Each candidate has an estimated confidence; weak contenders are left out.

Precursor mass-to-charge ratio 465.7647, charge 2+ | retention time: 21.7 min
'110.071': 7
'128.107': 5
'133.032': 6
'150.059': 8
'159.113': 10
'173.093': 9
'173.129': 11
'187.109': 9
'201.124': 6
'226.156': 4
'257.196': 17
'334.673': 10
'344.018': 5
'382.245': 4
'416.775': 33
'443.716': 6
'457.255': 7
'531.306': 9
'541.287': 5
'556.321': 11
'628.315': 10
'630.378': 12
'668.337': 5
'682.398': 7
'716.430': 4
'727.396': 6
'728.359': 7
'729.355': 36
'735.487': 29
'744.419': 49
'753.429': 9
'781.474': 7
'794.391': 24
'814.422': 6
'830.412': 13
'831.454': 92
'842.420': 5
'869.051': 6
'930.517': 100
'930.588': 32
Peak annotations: prec (930.517) | y7 (831.454) | y6 (744.419) | y5 (630.378) | b5 (556.321) | a2 (159.113) | b2 (187.109) | y4 (531.306) | y1 (150.059) | prec-NH3²⁺ (457.255) | b7 (781.474) | y7-NH3 (814.422) | y6-NH3 (727.396)
ID: VSNVRPKM
Probability: 99%
Alternatives: none found
PTMs: none; Molecular formula: C39H71N13O11S; Precursor mass error: +3.4 ppm; Intensity explained: 51%; Source protein: USP6 N-terminal-like protein (USP6NL, Q92738); Taxon: Homo sapiens

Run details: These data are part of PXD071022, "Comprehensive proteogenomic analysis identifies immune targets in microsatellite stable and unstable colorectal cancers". The sample was obtained from Homo sapiens. Sample details: material: primary tumor tissue (colon); clinical group: colorectal signet ring cell carcinoma; extract: HLA class I peptides (W6/32 immunoprecipitation). No protease digestion was performed before the peptides were measured. The peptides were measured on Orbitrap Ascend.